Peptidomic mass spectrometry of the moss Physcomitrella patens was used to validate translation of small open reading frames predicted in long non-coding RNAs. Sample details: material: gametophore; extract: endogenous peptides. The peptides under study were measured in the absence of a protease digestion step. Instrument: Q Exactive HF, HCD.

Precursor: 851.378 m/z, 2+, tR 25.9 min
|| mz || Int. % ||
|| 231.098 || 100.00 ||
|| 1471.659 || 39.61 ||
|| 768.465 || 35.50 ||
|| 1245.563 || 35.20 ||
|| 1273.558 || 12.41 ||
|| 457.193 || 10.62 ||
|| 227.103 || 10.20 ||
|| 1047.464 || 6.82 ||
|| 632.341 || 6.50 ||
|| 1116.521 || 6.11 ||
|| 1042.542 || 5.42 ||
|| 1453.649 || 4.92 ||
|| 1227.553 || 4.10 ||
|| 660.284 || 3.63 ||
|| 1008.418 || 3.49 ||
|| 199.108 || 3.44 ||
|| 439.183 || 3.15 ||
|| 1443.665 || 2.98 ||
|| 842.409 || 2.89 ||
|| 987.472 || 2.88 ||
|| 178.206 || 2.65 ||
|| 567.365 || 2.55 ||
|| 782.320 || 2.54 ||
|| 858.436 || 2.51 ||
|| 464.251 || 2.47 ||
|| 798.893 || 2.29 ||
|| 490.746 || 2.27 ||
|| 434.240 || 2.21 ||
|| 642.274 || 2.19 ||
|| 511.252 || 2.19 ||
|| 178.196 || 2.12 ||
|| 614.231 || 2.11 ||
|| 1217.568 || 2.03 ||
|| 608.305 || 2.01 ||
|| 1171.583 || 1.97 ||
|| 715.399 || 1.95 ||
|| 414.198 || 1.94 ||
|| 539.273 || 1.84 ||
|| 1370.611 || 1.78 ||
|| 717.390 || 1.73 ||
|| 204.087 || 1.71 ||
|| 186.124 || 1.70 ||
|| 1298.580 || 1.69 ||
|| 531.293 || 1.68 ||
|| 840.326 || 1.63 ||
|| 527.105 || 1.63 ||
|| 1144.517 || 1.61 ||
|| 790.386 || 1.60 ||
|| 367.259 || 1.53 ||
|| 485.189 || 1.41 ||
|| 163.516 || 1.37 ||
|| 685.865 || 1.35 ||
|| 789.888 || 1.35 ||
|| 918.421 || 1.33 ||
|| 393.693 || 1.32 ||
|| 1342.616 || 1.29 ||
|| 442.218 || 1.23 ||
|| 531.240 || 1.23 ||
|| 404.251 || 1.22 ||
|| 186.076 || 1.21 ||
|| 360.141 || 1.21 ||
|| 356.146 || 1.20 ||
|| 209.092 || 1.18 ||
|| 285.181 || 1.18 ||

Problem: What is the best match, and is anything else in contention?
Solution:
#1 TPPPAPAPEEEEPEPD - 0.99

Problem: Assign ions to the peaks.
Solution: [(199.108, "b2"), (209.092, "internal PE-H2O"), (227.103, "internal PE"), (231.098, "y2"), (356.146, "internal PEE"), (360.141, "y3"), (434.240, "internal PPAPA"), (439.183, "y4-H2O"), (457.193, "y4"), (464.251, "b5"), (485.189, "internal PEEE"), (531.293, "internal PPPAPA"), (614.231, "internal PEEEE"), (632.341, "b7"), (858.436, "b9"), (987.472, "b10"), (1116.521, "b11"), (1217.568, "a12"), (1227.553, "b12-H2O"), (1245.563, "b12"), (1342.616, "b13"), (1443.665, "a14"), (1453.649, "b14-H2O"), (1471.659, "b14")]
Further peaks fit a co-eluting peptide: ESDAKEPETPDVGKLS [z=2] - y4 404.251, b5 531.240, b6 660.284, y7 715.399, y10 1042.542, y11 1171.583, b12 1298.580